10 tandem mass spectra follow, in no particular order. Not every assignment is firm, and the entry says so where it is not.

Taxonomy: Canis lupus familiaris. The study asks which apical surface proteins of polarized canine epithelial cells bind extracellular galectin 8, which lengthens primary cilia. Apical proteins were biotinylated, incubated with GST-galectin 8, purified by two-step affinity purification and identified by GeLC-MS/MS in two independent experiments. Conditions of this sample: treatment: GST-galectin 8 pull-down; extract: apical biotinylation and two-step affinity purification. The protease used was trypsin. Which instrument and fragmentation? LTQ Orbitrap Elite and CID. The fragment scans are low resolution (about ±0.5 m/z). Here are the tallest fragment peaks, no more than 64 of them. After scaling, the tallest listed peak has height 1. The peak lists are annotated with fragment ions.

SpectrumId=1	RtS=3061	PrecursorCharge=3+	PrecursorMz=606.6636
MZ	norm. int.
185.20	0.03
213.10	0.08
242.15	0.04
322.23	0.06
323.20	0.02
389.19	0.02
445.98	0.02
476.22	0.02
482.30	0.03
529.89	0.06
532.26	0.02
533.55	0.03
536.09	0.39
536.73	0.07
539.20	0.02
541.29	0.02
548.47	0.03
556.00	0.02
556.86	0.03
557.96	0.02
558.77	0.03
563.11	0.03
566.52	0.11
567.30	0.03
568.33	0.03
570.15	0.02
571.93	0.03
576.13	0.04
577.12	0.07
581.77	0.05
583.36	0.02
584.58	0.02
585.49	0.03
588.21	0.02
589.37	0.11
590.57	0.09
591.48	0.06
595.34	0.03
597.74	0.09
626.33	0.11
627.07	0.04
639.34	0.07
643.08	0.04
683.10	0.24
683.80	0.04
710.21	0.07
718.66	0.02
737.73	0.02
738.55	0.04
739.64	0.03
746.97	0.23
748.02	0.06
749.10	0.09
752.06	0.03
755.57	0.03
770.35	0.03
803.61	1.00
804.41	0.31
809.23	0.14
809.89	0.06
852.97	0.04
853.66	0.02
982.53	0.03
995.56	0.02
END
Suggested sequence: none found

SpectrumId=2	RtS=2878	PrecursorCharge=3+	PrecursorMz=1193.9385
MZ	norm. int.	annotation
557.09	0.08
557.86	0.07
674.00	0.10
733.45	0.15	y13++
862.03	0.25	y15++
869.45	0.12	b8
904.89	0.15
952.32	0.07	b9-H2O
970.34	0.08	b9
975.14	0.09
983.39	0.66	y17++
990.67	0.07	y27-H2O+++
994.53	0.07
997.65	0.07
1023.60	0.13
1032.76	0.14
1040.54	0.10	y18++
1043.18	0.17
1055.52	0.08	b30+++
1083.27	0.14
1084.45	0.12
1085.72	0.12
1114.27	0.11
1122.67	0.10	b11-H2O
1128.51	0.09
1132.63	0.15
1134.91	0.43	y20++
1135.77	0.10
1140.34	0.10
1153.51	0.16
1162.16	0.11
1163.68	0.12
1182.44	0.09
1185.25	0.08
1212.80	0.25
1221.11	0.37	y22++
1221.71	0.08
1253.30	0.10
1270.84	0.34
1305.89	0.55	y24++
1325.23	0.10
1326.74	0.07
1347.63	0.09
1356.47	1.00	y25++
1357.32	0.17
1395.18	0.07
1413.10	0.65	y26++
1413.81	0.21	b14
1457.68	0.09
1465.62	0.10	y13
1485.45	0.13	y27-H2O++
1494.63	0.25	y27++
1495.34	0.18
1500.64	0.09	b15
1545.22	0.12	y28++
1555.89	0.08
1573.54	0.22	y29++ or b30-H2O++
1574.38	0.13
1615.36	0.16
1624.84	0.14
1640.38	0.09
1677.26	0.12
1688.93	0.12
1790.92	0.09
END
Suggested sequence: GEFTGTYITAVTATSN[Deamidated]EIKESPLHGTQNTINKR
Confidence: 60%
Other candidates: GEFTGTYITAVTATSNEIKESPLHGTQ[Deamidated]NTINKR 10%; GEFTGTYITAVTATSNEIKESPLHGTQN[Deamidated]TINKR 10%; GEFTGTYITAVTATSNEIKESPLHGTQNTIN[Deamidated]KR 10%; something unlisted 10%
These differ only in where the modification sits.
From protein: Avidin (AVD, P02701)

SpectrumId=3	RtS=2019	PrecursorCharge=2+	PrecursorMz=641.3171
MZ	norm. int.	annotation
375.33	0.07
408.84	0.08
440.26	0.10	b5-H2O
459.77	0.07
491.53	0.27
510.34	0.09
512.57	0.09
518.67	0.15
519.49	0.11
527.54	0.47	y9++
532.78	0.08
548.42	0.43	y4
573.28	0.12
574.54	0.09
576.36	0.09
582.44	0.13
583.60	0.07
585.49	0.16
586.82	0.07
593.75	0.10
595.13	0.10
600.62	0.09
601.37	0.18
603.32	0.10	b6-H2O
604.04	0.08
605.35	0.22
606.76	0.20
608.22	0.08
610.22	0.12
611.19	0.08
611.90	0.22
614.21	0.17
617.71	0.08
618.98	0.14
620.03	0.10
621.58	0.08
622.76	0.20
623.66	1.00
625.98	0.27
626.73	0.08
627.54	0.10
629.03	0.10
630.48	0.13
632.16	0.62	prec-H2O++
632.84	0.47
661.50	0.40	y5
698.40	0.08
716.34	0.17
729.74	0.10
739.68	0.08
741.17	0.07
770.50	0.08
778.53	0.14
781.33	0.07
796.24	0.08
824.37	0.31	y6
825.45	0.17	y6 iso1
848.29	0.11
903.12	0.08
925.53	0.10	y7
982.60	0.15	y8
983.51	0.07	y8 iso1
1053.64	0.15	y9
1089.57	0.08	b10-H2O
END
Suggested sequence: EVAGTYLC[Propionamide]QAR
Confidence: 70%
Other candidates: something unlisted 30%

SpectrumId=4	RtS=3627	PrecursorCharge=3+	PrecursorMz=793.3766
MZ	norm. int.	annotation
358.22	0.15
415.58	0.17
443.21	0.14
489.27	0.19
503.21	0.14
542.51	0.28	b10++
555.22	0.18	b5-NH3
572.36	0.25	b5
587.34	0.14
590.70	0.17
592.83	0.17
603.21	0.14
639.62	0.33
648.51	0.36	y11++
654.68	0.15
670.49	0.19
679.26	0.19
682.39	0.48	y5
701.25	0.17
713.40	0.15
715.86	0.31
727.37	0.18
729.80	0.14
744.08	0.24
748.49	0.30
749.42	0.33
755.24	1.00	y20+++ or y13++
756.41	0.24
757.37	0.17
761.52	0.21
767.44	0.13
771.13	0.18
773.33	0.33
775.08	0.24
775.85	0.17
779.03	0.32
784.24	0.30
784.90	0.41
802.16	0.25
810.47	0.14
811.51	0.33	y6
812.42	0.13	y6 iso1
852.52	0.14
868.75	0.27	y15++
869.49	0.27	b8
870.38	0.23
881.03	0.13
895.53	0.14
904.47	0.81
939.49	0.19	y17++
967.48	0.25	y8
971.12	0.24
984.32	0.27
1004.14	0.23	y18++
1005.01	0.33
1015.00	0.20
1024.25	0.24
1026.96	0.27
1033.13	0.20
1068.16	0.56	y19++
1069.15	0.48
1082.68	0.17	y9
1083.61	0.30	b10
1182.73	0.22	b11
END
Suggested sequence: DQQEAALLDVVNDGVEDLRC[Trioxidation]K
Confidence: 75%
Other candidates: something unlisted 25%

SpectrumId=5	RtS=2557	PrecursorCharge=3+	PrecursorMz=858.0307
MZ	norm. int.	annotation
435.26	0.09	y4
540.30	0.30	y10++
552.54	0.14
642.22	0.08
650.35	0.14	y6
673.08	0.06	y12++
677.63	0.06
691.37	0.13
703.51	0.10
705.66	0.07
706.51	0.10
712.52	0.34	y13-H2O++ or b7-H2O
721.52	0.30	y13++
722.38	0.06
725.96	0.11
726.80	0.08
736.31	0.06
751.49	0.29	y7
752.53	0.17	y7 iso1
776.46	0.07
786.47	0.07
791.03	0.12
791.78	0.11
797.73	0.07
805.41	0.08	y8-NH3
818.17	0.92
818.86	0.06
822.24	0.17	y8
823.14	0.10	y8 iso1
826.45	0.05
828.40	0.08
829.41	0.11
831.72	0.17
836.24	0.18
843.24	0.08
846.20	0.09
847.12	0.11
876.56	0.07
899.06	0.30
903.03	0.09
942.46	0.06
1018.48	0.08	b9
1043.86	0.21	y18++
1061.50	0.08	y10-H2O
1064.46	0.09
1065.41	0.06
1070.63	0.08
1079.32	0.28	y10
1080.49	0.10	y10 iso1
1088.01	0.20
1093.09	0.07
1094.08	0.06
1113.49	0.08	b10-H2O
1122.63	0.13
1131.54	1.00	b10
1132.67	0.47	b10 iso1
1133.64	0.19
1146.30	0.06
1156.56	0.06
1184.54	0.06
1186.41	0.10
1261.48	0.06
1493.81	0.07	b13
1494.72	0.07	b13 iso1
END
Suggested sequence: GLLDSEDC[Carbamidomethyl]KLPC[Trioxidation]NPC[Carbamidomethyl]ATTNAC[Carbamidomethyl]GK
Confidence: 40%
Other candidates: something unlisted 60%

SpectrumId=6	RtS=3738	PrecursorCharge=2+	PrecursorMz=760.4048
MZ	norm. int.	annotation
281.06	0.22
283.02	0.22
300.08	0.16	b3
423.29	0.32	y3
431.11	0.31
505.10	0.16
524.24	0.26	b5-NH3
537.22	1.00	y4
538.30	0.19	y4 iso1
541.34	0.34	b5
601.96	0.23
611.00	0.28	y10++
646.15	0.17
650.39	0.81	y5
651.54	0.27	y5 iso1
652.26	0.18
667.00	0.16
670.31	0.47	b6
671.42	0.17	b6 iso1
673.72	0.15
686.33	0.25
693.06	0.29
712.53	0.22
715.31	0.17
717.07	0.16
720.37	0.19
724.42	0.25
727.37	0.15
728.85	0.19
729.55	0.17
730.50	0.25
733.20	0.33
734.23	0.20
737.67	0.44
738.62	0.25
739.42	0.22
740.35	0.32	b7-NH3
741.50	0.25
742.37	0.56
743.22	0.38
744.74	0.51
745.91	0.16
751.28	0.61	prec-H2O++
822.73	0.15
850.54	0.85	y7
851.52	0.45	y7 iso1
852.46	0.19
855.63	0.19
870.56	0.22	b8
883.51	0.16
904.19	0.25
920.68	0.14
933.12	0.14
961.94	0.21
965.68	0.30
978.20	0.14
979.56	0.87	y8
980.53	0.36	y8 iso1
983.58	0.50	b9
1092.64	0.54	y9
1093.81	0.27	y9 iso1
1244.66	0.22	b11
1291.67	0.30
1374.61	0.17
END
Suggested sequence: GLEQLESIINFEK
Confidence: 99%
Other candidates: none
Modifications: none | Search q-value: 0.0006 | From protein: Ovalbumin (SERPINB14, P01012)

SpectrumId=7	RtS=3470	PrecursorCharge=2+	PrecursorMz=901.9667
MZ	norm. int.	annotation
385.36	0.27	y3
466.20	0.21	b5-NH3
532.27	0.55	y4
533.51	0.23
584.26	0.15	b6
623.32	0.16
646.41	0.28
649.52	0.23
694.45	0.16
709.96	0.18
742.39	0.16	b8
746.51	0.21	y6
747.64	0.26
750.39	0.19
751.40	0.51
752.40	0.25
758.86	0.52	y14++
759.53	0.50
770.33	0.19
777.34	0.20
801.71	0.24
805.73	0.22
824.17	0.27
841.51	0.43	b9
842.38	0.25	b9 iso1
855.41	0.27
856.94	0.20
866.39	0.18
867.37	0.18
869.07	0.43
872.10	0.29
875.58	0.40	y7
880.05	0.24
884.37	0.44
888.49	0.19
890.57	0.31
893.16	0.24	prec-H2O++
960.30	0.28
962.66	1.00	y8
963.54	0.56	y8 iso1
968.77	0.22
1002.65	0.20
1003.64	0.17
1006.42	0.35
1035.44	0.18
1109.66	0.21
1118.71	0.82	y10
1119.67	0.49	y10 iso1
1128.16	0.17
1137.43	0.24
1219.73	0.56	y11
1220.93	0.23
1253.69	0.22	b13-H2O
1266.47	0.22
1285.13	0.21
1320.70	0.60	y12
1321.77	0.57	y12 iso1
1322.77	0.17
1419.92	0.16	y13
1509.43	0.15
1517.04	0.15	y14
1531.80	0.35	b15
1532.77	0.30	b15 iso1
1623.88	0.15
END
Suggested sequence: N[Deamidated]GNPVTTGVSETIFLPR
Confidence: 55%
Other candidates: NGN[Deamidated]PVTTGVSETIFLPR 30%
These differ only in where the modification sits.

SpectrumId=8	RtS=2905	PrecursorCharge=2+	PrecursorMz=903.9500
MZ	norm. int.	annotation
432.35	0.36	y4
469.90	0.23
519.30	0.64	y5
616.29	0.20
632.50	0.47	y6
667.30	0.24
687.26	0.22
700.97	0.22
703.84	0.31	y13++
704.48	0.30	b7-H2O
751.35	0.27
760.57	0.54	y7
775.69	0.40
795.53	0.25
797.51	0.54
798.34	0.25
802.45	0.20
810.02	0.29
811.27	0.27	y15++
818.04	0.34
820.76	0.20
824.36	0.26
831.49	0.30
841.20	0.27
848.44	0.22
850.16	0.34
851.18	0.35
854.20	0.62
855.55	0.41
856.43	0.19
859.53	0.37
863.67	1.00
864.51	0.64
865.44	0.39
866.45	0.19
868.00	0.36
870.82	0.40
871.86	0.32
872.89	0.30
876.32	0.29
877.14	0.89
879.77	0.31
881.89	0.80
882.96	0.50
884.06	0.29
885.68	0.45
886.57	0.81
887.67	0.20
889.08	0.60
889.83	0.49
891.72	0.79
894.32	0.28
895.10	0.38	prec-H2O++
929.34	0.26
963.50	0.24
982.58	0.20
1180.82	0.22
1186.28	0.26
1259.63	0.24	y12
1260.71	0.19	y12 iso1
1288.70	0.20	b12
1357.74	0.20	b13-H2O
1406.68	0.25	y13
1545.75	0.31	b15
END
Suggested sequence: VSTIFSSSSC[Trioxidation]KLSGLSR
Confidence: 80%
Other candidates: something unlisted 20%

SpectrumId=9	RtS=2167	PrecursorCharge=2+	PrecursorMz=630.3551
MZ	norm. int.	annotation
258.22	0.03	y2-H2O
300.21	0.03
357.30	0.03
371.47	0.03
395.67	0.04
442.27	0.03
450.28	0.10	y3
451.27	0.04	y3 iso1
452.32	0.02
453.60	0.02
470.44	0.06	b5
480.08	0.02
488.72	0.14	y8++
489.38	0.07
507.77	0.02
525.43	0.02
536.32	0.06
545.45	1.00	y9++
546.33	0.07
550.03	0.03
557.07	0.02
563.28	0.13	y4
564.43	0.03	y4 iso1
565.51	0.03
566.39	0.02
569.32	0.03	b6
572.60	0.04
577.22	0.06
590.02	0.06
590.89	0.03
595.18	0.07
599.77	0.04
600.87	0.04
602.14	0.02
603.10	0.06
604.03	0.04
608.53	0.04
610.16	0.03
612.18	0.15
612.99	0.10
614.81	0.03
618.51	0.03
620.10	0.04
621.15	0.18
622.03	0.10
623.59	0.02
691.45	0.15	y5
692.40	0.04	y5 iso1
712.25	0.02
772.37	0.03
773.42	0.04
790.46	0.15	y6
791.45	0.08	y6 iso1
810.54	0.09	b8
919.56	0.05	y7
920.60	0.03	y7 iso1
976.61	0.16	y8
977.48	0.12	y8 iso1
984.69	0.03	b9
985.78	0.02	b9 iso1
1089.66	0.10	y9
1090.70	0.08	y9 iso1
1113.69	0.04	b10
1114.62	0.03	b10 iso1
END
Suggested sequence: AVLGEVKLC[Propionamide]EK
Confidence: 90%
Other candidates: none
Modifications: propionamide on C9 | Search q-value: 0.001

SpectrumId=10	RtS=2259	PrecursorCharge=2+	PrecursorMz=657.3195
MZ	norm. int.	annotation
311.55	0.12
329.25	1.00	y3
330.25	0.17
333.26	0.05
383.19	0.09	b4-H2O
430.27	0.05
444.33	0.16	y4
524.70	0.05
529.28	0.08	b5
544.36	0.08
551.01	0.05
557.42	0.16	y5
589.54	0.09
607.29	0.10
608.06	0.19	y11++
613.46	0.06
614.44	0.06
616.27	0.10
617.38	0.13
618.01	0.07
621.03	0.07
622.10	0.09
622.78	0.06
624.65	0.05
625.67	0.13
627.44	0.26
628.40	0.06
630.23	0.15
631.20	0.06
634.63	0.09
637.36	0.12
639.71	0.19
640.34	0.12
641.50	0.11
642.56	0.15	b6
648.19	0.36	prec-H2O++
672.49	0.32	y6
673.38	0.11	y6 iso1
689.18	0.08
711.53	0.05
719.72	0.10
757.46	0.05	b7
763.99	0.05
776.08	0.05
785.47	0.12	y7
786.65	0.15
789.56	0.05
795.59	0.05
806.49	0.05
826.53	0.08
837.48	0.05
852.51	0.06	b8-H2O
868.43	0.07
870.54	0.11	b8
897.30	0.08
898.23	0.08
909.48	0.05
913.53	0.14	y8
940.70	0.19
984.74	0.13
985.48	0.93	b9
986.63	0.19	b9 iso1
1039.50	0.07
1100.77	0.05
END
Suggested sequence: VN[Deamidated]GEQLDLDPGR
Confidence: 85%
Other candidates: something unlisted 15%
Modifications: deamidation on N2 | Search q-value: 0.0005